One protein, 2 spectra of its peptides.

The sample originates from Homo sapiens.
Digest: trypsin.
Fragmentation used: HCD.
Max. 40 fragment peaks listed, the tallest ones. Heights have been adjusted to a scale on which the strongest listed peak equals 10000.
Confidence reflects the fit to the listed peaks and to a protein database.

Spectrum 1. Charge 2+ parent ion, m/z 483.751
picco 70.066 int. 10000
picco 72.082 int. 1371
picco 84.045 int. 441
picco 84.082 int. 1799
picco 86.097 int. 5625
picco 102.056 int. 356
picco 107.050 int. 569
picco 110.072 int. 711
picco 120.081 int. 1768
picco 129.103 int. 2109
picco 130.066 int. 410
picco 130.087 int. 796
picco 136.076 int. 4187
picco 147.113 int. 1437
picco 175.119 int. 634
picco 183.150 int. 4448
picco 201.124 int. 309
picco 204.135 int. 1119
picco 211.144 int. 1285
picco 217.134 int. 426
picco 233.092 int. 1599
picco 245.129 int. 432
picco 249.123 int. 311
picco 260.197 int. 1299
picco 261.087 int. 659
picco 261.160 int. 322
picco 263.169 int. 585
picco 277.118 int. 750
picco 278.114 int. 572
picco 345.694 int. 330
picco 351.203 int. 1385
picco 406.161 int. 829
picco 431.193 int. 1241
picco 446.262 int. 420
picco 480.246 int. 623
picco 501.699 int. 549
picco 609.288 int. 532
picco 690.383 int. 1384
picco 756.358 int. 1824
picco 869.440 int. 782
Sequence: PLFEEFGK
Conf.: near certain, 99%
Other candidates: n/a
Fragment annotation:
70.07,imm. P
84.05,imm. E-18
84.08,imm. K-17
86.10,imm. L/I
102.06,imm. E
120.08,imm. F
129.10,y1-18
130.09,y1-17
147.11,y1
183.15,a2
204.14,y2
211.14,b2
249.12,int FE-28
261.16,int LF
277.12,int FE
351.20,y3
406.16,int FEE
480.25,y4
609.29,y5
756.36,y6
869.44,y7

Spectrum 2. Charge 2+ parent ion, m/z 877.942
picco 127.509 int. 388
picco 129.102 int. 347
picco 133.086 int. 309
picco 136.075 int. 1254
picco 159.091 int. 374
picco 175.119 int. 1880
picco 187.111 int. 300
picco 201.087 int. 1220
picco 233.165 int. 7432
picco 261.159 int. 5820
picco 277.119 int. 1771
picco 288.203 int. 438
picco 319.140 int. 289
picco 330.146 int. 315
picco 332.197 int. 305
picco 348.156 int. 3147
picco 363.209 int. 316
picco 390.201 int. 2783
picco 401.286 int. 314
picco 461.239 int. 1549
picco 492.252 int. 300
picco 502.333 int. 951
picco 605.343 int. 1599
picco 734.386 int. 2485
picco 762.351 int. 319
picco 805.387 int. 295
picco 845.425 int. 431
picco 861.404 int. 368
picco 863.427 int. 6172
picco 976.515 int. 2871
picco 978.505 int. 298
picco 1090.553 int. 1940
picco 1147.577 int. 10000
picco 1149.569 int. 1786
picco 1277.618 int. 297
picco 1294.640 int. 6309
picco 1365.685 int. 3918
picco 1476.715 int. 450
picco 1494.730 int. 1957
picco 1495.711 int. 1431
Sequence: LFEAFGNIEECTILR
Conf.: near certain, 99%
Other candidates: n/a
Fragment annotation:
175.12,y1
201.09,int EA
233.17,a2
261.16,b2
277.12,int FE
288.20,y2
319.14,int FGN
330.15,int FEA-18
348.16,int FEA
390.20,b3
401.29,y3
461.24,b4
502.33,y4
605.34,y5
734.39,y6
762.35,b7-17
845.43,y7-18
863.43,y7
976.52,y8
1090.55,y9
1147.58,y10
1277.62,y11-17
1294.64,y11
1365.69,y12
1476.72,y13-18
1494.73,y13

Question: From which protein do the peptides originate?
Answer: CUGBP Elav-like family member 4 (CELF4, Q9BZC1).

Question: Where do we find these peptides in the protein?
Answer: PLFEEFGK (72-79), LFEAFGNIEECTILR (171-185).

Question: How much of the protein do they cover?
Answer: Coverage by residue: 23 of 486 (5%).